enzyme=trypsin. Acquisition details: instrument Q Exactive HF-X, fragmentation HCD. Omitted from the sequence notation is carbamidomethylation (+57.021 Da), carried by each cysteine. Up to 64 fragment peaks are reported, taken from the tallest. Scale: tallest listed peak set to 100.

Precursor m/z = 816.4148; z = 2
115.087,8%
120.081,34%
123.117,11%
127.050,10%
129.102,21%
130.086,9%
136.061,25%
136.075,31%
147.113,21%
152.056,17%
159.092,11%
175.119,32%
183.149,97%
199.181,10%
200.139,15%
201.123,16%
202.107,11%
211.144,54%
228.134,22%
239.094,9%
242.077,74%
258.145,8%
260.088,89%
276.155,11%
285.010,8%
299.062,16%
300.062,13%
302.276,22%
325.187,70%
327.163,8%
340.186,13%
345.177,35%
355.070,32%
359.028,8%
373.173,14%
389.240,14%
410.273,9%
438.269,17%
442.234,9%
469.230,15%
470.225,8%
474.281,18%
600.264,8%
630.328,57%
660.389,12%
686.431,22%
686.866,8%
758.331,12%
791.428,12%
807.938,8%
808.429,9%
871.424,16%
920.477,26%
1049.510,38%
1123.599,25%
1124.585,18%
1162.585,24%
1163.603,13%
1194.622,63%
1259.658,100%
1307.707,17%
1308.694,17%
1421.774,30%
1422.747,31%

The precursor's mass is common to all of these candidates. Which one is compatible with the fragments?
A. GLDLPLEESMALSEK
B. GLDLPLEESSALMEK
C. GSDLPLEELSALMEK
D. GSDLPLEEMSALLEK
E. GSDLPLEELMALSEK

Select D (GSDLPLEEMSALLEK). The counts of b and y ions that match are 2 for A, 2 for B, 12 for C, 14 for D and 12 for E.

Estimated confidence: 0.99
Peaks accounted for:
- 147.113: y1
- 276.155: y2
- 389.240: y3
- 660.389: y6
- 791.428: y7
- 920.477: y8
- 1049.510: y9
- 1162.585: y10
- 1259.658: y11
- 630.328: y11++
- 686.866: y12++
- 260.088: b3
- 373.173: b4
- 470.225: b5
- 129.102: y1-H2O
- 130.086: y1-NH3
- 258.145: y2-H2O
- 127.050: b2-H2O
- 242.077: b3-H2O
- 345.177: a4
- 340.186: internal-PLE
- 469.230: internal-PLEE
- 600.264: internal-PLEEM